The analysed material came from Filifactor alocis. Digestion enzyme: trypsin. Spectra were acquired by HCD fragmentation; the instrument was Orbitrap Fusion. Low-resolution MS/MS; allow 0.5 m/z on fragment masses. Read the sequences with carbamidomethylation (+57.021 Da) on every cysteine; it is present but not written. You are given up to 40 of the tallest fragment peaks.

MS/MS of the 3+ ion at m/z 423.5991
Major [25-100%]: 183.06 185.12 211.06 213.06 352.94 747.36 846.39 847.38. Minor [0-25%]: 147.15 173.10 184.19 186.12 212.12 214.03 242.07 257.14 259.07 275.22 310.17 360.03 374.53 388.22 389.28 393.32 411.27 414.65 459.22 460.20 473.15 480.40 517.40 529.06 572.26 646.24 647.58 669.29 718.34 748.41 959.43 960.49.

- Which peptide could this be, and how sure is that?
  VLPLVTEEIKK
Confidence: 0.99
Close rivals: none found

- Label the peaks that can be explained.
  {"y1": 147.15, "a2": 185.12, "b2": 213.06, "y2-H2O": 257.14, "y4++": 259.07, "y2": 275.22, "b3": 310.17, "y9+++": 352.94, "y3": 388.22, "y7-H2O++": 414.65, "y8++": 480.40, "y4": 517.40, "y9++": 529.06, "y5": 646.24, "y6": 747.36, "y6 M+1": 748.41, "y7": 846.39, "y7 M+1": 847.38, "y8": 959.43, "y8 M+1": 960.49}

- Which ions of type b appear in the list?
  b2 and b3.

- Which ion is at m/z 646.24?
  The ion at m/z 646.24 is y5, corresponding to the last 5 residues (EEIKK), charge 1+.